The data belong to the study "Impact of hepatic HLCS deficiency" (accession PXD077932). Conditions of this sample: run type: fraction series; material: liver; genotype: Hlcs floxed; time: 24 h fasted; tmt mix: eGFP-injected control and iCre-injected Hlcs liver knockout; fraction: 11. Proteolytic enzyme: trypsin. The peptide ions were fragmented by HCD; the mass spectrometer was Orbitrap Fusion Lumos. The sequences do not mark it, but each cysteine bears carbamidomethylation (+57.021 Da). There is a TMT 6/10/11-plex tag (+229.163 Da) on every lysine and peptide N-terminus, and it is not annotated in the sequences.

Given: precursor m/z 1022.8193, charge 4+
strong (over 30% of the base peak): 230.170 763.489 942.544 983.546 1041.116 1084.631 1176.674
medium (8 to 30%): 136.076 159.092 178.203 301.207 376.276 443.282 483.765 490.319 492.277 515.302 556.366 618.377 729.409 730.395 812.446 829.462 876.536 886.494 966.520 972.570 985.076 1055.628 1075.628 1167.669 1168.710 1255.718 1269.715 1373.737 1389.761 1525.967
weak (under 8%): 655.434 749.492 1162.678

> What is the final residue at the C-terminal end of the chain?
K, that is, lysine.

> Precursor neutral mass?
4087.248 Da, i.e. (m/z − 1.00728) × 4.

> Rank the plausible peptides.
#1 AVDQSVLLLKPESELSPSWIYNLPGM(+15.99)QQNK, almost certain

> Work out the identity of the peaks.
136.08 = immonium Y, 159.09 = immonium W, 230.17 = intact tag, 301.21 = b1+, 376.28 = y1+, 490.32 = y2+, 515.30 = b3+, 618.38 = y3+, 729.41 = y4-NH3+, 730.40 = b5+, 763.49 = b10++, 829.46 = b6+, 876.54 = b12++, 886.49 = y6-CH4SO+, 942.54 = b7+, 983.55 = y7-CH4SO+, 1041.12 = b15++, 1055.63 = b8+, 1075.63 = b16-H2O++, 1084.63 = b16++, 1167.67 = b18-H2O++, 1168.71 = b9+, 1176.67 = b18++, 1269.72 = b19++, 1373.74 = y10-CH4SO+, 1525.97 = b10+